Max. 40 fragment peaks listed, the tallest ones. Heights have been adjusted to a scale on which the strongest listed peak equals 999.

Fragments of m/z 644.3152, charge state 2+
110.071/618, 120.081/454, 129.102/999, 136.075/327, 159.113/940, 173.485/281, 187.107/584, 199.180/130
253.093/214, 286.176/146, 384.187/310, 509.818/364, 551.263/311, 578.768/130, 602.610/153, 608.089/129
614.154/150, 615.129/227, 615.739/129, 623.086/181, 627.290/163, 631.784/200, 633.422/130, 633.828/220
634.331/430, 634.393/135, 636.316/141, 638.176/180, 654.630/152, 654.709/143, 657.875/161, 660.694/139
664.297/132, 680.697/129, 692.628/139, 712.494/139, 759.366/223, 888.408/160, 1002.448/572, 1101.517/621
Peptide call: SVVNEDFLHDL (confident, 99%)
Modified residues: none
Intensity explained: 48%
Bonds covered: 6 of 10
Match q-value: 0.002
Organism: Homo sapiens
Labelled peaks:
110.071/618 (H immonium), 120.081/454 (F immonium), 129.102/999 (?), 136.075/327 (?), 159.113/940 (a2), 173.485/281 (?), 187.107/584 (b2), 199.180/130 (?)
253.093/214 (int(HD)), 286.176/146 (b3), 384.187/310 (y3), 509.818/364 (?), 551.263/311 (y9++), 578.768/130 (b10++), 602.610/153 (?), 608.089/129 (?)
614.154/150 (?), 615.129/227 (?), 615.739/129 (?), 623.086/181 (?), 627.290/163 (?), 631.784/200 (?), 633.422/130 (?), 633.828/220 (?)
634.331/430 (?), 634.393/135 (?), 636.316/141 (?), 638.176/180 (?), 654.630/152 (?), 654.709/143 (?), 657.875/161 (?), 660.694/139 (?)
664.297/132 (?), 680.697/129 (?), 692.628/139 (?), 712.494/139 (?), 759.366/223 (y6), 888.408/160 (y7), 1002.448/572 (y8), 1101.517/621 (y9)

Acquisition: This sample is of Homo sapiens origin. Sample conditions: run type: fraction series; strain: SK-N-MC expressing HLA-A*02:01; material: cells; health: Ewing sarcoma; treatment: interferon gamma; dose: 100 IU/mL; time: 24 h; extract: HLA class I peptides (bb7.2 immunoprecipitation); fraction: 9. Note that the peptides were measured with no protease digestion. Setup: Orbitrap Fusion, HCD.